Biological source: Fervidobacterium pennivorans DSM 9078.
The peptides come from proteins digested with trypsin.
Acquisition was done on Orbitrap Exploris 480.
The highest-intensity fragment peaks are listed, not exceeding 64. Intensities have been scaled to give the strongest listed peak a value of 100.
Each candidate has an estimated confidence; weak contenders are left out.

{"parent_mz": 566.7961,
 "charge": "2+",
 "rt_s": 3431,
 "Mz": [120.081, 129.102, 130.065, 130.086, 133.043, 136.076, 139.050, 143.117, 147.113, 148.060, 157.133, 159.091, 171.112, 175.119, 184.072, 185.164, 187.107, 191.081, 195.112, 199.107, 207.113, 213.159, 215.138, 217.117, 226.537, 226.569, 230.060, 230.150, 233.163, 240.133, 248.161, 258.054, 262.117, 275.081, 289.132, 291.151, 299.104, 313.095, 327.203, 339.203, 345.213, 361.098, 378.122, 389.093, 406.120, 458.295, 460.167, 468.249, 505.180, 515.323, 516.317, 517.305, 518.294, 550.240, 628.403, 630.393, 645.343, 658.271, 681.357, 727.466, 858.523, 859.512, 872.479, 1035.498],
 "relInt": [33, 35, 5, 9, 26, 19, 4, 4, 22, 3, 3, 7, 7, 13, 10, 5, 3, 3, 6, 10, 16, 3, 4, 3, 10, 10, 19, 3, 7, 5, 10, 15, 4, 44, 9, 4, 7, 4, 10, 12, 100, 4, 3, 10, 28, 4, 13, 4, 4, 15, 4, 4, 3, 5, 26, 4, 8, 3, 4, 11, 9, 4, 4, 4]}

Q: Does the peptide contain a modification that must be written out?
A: Yes. To report: carbamidomethylation on C1.

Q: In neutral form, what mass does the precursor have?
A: 1131.578 Da, calculated as (m/z − 1.00728) × 2.

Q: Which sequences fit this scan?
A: C[Carbamidomethyl]NMVIGIPTK - high

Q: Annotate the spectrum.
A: 345.213 is y3 | 275.081 is b2 | 129.102 is y1-H2O | 406.120 is b3 | 133.043 is a1 | 628.403 is y6 | 147.113 is y1 | 515.323 is y5 | 258.054 is b2-NH3 | 727.466 is y7 | 327.203 is y3-H2O | 248.161 is y2 | 199.107 is PT internal | 389.093 is b3-NH3 | 858.523 is y8 | 130.086 is y1-NH3 | 171.112 is IG internal | 185.164 is VI-CO internal | 143.117 is IG-CO internal | 458.295 is y4 | 378.122 is a3 | 230.150 is y2-H2O | 213.159 is VI internal | 658.271 is b6-NH3

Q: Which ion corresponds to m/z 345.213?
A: Identity of m/z 345.213: y3 - the last 3 residues (PTK), charge 1+.

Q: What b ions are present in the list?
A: b2 and b3.